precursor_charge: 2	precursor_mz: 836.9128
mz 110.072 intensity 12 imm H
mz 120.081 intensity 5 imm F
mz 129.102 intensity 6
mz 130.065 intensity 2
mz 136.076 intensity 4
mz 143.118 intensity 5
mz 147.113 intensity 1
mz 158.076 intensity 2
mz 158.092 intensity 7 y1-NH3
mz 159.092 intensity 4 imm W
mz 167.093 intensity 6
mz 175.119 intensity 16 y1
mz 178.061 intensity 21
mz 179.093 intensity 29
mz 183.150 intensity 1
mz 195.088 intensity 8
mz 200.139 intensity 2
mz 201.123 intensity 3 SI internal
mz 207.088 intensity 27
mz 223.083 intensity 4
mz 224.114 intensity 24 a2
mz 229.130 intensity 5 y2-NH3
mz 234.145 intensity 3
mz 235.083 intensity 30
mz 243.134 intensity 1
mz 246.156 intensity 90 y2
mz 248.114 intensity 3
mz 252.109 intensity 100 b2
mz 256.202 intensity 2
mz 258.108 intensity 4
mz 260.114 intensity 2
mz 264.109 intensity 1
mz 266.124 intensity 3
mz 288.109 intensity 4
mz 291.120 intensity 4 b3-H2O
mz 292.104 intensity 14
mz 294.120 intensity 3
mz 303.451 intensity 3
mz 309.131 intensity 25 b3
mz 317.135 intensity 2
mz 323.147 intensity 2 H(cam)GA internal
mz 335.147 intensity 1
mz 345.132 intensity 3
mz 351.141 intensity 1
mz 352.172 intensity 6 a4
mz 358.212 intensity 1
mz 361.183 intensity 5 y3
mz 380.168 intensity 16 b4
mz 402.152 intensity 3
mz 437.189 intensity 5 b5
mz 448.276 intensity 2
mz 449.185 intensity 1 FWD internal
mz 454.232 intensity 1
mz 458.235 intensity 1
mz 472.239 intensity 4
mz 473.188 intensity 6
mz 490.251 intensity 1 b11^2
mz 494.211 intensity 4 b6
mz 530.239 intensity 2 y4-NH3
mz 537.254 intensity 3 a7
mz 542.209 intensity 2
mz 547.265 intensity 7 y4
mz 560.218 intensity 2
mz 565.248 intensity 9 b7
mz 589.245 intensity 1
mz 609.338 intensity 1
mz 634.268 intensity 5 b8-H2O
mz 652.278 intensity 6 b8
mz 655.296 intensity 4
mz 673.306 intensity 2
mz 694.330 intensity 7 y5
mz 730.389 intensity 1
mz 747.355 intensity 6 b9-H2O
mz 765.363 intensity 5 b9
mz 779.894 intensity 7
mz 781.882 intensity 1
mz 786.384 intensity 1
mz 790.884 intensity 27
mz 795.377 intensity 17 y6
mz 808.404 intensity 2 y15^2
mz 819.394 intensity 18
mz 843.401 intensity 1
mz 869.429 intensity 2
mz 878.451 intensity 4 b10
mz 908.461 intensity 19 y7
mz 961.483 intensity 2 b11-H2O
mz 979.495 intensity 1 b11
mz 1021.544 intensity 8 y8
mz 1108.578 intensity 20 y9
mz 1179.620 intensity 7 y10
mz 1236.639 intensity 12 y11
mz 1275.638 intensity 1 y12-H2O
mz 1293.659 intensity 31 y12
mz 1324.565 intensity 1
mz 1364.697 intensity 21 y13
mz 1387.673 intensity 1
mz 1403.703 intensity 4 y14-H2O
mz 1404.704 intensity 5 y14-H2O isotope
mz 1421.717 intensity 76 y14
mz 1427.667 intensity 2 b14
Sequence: GH(cam)GAGGASILTFWDAR
Conf.: possible
Other possibilities: (cam)-GHGAGGASILTFWDAR [unlikely]
Same sequence; the site is what is uncertain.

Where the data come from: The sample is from Homo sapiens. The proteins were cleaved with trypsin. Spectra from Q Exactive HF.